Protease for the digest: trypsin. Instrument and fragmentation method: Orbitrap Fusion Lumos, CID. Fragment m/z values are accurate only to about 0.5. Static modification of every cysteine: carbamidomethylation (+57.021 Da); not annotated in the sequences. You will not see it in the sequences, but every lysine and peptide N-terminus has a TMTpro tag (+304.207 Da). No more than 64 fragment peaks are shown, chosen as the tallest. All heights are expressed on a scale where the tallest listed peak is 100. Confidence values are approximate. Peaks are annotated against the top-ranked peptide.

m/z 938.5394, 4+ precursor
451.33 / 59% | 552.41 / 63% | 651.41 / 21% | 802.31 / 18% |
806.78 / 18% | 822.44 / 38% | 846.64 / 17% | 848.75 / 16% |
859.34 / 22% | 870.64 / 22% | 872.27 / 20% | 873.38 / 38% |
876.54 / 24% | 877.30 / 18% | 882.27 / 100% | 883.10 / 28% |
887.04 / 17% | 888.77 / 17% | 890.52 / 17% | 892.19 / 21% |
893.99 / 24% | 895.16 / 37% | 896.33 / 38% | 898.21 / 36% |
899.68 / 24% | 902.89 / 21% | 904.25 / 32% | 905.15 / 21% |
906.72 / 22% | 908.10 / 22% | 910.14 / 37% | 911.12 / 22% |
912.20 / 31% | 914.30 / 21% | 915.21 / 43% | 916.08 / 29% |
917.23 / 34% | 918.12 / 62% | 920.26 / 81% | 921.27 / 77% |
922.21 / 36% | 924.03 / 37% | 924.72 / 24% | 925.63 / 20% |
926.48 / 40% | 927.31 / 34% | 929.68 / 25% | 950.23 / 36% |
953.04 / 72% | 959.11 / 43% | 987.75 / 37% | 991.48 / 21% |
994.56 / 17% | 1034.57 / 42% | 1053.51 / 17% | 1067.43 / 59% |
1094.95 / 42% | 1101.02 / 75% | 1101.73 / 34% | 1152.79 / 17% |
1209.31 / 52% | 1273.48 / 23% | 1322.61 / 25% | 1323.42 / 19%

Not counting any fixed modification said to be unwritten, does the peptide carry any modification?
No, none.

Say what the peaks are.
y1	451.33
y2	552.41
y3	651.41
y6	994.56
y14^2	918.12
y26^3	1101.73
b11^2	822.44
b12^2	873.38
b14^2	959.11
b15^2	987.75
b18^2	1152.79
b19^2	1209.31
b20^2	1273.48
b21^2	1322.61

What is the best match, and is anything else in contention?
GSPKPAVVEAVTTAGSQDIQVLVDEVTK
Reliability: secure

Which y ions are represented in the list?
y1, y2, y3, y6, y14 and y26.

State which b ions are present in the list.
b11, b12, b14, b15, b18, b19, b20 and b21.